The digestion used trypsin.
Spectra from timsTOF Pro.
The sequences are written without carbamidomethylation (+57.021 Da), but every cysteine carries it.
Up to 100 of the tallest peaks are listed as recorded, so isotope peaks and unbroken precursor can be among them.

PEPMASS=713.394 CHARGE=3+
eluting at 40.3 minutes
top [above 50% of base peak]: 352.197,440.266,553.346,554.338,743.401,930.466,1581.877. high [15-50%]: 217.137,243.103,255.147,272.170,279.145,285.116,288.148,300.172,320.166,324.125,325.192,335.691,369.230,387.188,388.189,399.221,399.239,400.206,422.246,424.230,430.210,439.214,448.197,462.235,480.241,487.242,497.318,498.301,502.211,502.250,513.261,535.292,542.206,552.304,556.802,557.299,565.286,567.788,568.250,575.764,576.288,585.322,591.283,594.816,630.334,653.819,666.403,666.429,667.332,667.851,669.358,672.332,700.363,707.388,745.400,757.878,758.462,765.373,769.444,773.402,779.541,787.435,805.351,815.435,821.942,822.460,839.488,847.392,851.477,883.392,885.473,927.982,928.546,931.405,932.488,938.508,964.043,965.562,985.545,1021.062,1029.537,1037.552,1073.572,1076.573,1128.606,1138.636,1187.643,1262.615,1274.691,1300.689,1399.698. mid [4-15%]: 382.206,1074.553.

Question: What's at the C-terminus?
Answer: It is arginine (R).

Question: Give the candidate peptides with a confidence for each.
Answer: AVLSADPALLNSFAVDGKPPR
Match confidence: confident, 99%
Also possible: n/a

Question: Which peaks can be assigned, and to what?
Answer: y_2-NH3 255.147; y_2 272.170; y_3-NH3 352.197; y_3 369.230; int LSAD 387.188; int LNSF 462.235; y_4 497.318; y_5 554.338; b_6 557.299; y_6 669.358; y_13++ 707.388; y_8-NH3 822.460; y_8 839.488; b_18++ 885.473; y_18++ 927.982; y_10 1073.572; y_12 1300.689; y_15 1581.877

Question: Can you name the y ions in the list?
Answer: y2, y3, y4, y5, y6, y8, y10, y12, y13, y15 and y18.